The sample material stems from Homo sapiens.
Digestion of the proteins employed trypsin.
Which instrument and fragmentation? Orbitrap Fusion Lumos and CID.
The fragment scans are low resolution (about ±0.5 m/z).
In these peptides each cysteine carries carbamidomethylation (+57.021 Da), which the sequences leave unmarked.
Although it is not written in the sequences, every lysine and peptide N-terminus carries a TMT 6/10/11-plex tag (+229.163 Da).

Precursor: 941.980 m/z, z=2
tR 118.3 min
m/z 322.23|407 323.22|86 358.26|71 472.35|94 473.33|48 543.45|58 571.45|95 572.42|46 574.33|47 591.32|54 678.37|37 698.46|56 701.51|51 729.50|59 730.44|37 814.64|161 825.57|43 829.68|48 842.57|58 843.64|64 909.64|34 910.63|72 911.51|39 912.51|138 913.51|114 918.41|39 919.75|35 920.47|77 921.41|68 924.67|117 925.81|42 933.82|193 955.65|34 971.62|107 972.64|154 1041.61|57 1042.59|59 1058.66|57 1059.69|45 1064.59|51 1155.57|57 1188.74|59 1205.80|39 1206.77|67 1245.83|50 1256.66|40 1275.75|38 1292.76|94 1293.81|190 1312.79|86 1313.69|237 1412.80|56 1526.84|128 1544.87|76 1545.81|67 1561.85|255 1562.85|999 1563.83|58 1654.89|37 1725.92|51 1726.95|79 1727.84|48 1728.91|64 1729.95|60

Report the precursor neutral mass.
First m/z − 1.00728, then × 2: 1881.945 Da.

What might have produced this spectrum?
1) QNVGTLESFSPGDFR	high

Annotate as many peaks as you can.
322.23 [y(2)]; 358.26 [b(1)]; 472.35 [b(2)]; 543.45 [a(3)]; 571.45 [b(3)]; 572.42 [b(3) M+1]; 574.33 [y(5)-NH3]; 591.32 [y(5)]; 678.37 [y(6)]; 701.51 [a(5)]; 729.50 [b(5)]; 730.44 [b(5) M+1]; 814.64 [a(6)]; 825.57 [b(6)-NH3]; 842.57 [b(6)]; 912.51 [y(8)]; 933.82 [precursor-NH3++]; 971.62 [b(7)]; 1058.66 [b(8)]; 1059.69 [b(8) M+1]; 1188.74 [b(9)-NH3]; 1205.80 [b(9)]; 1275.75 [b(10)-NH3]; 1292.76 [b(10)]; 1312.79 [y(12)]; 1544.87 [b(13)-NH3]; 1545.81 [b(13)-NH3 M+1]; 1561.85 [b(13)]